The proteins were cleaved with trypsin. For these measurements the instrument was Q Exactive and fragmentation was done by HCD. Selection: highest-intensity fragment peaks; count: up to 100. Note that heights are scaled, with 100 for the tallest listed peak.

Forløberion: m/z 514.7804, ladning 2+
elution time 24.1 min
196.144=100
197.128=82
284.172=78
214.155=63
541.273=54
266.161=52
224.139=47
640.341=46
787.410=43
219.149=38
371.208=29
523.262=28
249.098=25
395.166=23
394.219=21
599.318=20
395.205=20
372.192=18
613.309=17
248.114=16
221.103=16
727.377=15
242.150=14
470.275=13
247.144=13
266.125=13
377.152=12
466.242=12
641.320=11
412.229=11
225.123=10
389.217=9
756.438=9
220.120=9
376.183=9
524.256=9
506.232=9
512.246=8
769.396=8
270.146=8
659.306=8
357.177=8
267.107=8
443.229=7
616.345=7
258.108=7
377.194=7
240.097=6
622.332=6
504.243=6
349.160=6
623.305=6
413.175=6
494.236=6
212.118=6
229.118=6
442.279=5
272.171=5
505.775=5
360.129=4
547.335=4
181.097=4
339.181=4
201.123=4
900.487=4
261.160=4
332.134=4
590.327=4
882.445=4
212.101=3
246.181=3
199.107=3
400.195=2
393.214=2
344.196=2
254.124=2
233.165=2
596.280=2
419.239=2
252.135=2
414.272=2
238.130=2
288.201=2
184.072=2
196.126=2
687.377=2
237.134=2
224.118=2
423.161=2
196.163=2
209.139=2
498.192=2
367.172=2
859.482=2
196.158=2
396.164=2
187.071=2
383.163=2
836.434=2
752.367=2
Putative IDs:
- QLFVEQHK (almost certain, 99%)
Formula: C47H73N13O13; Precursor mass error: +1.1 ppm; Intensity explained: 60%; Backbone bonds with an ion: 7 of 7; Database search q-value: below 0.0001
Peak labels:
| m/z | ion |
|---|---|
| 284.172 | y2 |
| 214.155 | a2 |
| 541.273 | y4 |
| 266.161 | y2-H2O |
| 224.139 | b2-H2O |
| 640.341 | y5 |
| 787.410 | y6 |
| 219.149 | int. FV-CO |
| 371.208 | b3-H2O |
| 523.262 | y4-H2O |
| 395.166 | int. EQH |
| 394.219 | y3-H2O |
| 599.318 | b5-H2O |
| 395.205 | y3-NH3 |
| 372.192 | b3-NH3 |
| 727.377 | b6-H2O |
| 242.150 | b2 |
| 470.275 | b4-H2O |
| 247.144 | int. FV |
| 266.125 | int. QH |
| 412.229 | y3 |
| 225.123 | b2-NH3 |
| 389.217 | b3 |
| 769.396 | y6-H2O |
| 357.177 | int. VEQ |
| 258.108 | int. EQ |
| 240.097 | int. EQ-H2O |
| 622.332 | y5-H2O |
| 504.243 | int. FVEQ |
| 494.236 | int. VEQH |
| 229.118 | int. VE |
| 505.775 | prec-H2O^2+ |
| 201.123 | int. VE-CO |
| 900.487 | y7 |
| 261.160 | int. LF |
| 882.445 | b7 |
| 233.165 | int. LF-CO |
| 238.130 | int. QH-CO |